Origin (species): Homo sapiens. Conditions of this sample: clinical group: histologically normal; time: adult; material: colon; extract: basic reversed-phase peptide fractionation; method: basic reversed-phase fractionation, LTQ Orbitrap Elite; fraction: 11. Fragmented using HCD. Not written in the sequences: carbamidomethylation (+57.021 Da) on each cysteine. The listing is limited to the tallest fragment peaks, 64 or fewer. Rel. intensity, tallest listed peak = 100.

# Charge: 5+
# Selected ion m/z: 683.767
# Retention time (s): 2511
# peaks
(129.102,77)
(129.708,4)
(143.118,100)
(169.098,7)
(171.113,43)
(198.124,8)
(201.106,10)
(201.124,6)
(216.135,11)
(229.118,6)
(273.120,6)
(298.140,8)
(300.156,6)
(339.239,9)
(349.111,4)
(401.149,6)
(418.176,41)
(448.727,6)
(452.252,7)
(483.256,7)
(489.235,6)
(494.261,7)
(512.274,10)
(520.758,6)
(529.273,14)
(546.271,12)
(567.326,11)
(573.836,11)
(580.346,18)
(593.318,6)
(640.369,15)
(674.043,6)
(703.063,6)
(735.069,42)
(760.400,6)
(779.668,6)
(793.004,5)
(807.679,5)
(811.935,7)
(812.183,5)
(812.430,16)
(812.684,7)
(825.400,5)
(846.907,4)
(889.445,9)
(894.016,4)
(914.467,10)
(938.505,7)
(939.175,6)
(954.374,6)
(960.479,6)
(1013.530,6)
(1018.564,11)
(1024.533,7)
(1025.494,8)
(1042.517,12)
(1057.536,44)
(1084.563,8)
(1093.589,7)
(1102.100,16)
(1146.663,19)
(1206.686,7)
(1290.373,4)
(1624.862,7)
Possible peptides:
#1 AVESSKPLSNAQPSGPLKPVGNAKPAETLKPMGN - fairly confident
Elemental formula: C148H248N42O48S | Backbone bonds with an ion: 14 of 33 | From protein: Myosin light chain kinase, smooth muscle (MYLK, Q15746) | Position in protein: 1007-1040 | Taxon: Homo sapiens | Precursor neutral mass: 3413.799 Da
Peak assignments: 418.176 [y4]; 546.271 [y5]; 760.400 [y7]; 889.445 [y8]; 960.479 [y9]; 1057.536 [y10]; 529.273 [y10++]; 593.318 [y11++]; 812.430 [y16++]; 1102.100 [y22++]; 735.069 [y22+++]; 938.505 [y28+++]; 171.113 [b2]; 300.156 [b3]; 1013.530 [b10]; 1084.563 [b11]; 401.149 [y4-NH3]; 520.758 [y10-NH3++]; 1093.589 [y22-NH3++]; 143.118 [a2]; 169.098 [internal-PA]; 198.124 [internal-SK-H2O]; 201.124 [internal-LS]; 216.135 [internal-SK]; 229.118 [internal-VE]; 273.120 [internal-SNA]; 298.140 [internal-PAE]; 339.239 [internal-KPL]; 452.252 [internal-PSGPL]; 483.256 [internal-PLSNA]; 512.274 [internal-PAETL]; 567.326 [internal-PVGNAK]; 580.346 [internal-PSGPLK]; 640.369 [internal-PAETLK]